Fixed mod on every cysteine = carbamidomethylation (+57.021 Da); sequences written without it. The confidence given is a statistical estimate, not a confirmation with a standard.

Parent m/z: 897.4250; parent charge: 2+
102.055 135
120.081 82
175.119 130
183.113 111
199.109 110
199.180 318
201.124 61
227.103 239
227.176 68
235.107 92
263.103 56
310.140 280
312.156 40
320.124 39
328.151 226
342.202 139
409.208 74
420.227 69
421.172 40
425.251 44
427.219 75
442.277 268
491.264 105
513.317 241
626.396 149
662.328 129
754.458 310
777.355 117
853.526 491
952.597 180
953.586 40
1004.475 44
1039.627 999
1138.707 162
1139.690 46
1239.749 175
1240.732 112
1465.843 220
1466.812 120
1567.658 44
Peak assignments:
199.18 a2
342.20 b3
102.06 imm. E
662.33 y6
777.36 y7
491.26 y4
120.08 imm. F
420.23 y3
227.18 b2
1004.48 y9
1567.66 y14
Interpretation: IIDFGDENIDGNACLK
Chance of being right: 0.90
Other candidates: n/a
Modified residues: only the fixed ones | Theoretical neutral mass: 1792.8302 Da | Precursor error: +2.9 ppm | Matched intensity: 20% | From protein: Cyclic nucleotide-binding protein (TPE_0756, S5ZL05) | Neutral mass: 1792.835 Da | Order taken from the database: F4-E7, N8-I9, G11-N12, C14-K16
Likely co-fragmented peptide: LSEPETVSVVQIAPAVR, charge 2, m/z 898.00; its peaks: y1 175.12, b2 201.12, b4 427.22, y4 442.28, y5 513.32, y6 626.40, y7 754.46, y8 853.53, y9 952.60, y10 1039.63, y14 1465.84

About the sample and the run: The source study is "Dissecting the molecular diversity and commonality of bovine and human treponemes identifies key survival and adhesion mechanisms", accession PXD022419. Recorded for this sample: organism: Treponema pedis; material: cell pellet. Digestion was done with trypsin. Spectrometer: Q Exactive.